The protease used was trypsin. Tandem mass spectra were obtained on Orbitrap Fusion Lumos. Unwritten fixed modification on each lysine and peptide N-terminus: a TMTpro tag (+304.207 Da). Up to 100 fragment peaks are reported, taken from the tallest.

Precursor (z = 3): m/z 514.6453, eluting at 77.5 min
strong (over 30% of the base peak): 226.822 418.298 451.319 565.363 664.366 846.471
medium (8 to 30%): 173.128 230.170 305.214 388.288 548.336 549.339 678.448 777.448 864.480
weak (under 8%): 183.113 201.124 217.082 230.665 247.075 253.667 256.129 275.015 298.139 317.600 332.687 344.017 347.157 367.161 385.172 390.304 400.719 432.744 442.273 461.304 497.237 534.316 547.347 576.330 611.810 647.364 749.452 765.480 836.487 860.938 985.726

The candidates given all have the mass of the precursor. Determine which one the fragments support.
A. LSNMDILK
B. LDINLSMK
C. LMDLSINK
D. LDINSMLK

LMDLSINK, choice C. Ion matches (b and y): 2 for A, 2 for B, 9 for C and 2 for D.

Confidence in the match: 99%
Peak annotations: 664.366 [b3] | 565.363 [y2] | 418.298 [b1] | 451.319 [y1] | 846.471 [b5-H2O] | 549.339 [b2] | 864.480 [b5] | 777.448 [b4] | 305.214 [intact tag] | 548.336 [y2-NH3] | 173.128 [int(LS-CO)] | 678.448 [y3] | 390.304 [a1] | 765.480 [y4] | 201.124 [int(LS)] | 836.487 [a5] | 247.075 [int(MD)] | 749.452 [a4] | 183.113 [int(LS-H2O)]